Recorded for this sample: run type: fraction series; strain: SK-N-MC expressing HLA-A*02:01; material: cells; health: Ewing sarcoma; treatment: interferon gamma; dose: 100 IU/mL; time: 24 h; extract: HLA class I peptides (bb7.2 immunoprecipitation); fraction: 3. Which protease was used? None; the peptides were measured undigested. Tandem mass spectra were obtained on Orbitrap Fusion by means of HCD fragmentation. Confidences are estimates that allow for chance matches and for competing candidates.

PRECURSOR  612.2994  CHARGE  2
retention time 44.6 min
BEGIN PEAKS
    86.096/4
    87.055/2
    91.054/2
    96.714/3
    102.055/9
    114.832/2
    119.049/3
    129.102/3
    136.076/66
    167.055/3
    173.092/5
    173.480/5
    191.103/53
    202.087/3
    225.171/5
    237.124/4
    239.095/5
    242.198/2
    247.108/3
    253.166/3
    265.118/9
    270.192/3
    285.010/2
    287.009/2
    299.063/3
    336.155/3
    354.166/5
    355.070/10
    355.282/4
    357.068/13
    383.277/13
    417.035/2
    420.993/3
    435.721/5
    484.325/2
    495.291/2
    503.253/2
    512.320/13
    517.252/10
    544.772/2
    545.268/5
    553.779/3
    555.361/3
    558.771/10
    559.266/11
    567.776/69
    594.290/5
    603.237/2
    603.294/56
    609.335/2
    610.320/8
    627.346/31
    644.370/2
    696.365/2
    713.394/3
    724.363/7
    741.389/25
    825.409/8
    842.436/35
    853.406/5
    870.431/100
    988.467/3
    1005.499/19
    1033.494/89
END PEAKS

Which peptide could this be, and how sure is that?
RLIEDNEYTA (prob. 99%)

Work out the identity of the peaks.
870.431	b7
1033.494	b8
567.776	b9++
136.076	Imm-Y
603.294	prec-H2O++
191.103	y2
842.436	a7
627.346	b5
741.389	b6
1005.499	a8
512.320	b4
383.277	b3
559.266	b9-NH3++
558.771	b9-H2O++
517.252	b8++
265.118	internal YT
102.055	Imm-E
610.320	b5-NH3
724.363	b6-NH3
173.092	y2-H2O
435.721	b7++
853.406	b7-NH3
354.166	y3
237.124	internal YT-CO
86.096	Imm-L/I
355.282	a3
336.155	y3-H2O
270.192	b2
713.394	a6
247.108	internal YT-H2O
253.166	b2-NH3
484.325	a4
87.055	Imm-N
242.198	a2
495.291	b4-NH3
609.335	b5-H2O